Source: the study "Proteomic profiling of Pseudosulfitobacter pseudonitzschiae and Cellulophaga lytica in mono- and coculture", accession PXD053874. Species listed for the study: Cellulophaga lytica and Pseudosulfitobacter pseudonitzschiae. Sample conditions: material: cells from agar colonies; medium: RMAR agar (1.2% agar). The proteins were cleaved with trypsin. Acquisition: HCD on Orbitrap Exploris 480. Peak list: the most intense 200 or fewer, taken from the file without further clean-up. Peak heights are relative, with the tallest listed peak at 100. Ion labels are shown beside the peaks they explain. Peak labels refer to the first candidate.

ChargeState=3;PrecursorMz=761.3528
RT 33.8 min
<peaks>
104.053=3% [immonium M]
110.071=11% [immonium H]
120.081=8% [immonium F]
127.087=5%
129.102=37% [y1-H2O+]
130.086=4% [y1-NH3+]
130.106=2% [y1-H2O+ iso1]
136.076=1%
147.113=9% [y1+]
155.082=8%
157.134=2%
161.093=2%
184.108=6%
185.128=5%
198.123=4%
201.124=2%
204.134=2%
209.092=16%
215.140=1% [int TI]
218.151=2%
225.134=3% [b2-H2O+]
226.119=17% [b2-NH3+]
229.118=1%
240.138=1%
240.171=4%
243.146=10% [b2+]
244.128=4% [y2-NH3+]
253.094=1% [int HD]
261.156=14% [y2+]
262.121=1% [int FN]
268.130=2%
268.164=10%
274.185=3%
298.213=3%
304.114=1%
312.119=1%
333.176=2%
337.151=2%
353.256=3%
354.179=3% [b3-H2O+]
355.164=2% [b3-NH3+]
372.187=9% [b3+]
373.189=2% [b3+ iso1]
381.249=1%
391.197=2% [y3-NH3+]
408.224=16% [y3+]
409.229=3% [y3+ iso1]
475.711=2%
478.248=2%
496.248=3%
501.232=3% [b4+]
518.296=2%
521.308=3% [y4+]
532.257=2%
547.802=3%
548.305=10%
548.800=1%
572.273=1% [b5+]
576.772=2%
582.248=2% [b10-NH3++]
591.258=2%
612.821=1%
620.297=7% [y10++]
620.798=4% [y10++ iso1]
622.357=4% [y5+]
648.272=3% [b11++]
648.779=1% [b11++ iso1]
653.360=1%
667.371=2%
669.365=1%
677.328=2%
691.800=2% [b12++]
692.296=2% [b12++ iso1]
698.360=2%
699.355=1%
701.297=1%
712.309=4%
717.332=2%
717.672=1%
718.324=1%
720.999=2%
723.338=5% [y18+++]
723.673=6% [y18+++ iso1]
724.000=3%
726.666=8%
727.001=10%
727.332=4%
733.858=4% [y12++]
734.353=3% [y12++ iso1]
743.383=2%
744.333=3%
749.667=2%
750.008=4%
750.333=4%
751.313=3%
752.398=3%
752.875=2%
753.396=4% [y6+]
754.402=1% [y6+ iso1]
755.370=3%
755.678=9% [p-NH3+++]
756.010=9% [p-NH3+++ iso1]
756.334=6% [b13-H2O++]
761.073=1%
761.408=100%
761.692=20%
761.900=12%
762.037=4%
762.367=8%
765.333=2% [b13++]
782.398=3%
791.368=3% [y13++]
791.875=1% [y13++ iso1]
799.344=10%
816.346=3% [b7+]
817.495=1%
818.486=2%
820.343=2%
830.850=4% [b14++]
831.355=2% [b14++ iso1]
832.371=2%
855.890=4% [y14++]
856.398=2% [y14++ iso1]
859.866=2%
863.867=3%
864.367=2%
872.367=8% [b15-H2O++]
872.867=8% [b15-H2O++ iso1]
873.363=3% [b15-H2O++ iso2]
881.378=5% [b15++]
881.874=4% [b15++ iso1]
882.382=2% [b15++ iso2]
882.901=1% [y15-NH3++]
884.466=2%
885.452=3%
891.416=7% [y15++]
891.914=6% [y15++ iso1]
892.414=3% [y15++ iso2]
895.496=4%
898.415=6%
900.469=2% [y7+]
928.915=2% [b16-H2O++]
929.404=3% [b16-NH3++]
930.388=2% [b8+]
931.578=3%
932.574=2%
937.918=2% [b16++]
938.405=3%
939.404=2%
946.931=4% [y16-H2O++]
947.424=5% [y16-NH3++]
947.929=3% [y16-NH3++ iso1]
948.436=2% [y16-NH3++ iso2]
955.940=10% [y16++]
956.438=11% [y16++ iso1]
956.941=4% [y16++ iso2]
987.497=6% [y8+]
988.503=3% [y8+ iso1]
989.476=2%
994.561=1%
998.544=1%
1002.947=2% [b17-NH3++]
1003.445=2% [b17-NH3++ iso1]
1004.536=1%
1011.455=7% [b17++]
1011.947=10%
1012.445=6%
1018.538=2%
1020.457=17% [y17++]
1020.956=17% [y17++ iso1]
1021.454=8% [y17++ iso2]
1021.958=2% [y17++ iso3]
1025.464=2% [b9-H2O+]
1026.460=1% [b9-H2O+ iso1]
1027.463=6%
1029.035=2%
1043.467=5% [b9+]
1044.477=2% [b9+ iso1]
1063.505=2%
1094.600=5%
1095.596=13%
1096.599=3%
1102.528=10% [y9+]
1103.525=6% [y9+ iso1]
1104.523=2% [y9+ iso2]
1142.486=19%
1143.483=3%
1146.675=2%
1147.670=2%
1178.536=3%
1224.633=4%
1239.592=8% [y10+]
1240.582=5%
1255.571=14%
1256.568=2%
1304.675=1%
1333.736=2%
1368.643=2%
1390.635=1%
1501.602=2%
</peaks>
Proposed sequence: NKEEAEDNLHDSFMTIFNK 0.99
Formula: C98H148N26O35S
Precursor error: +2.0 ppm
Taxon: Cellulophaga lytica
Measured neutral mass: 2281.037 Da
Residues the ladder does not order: none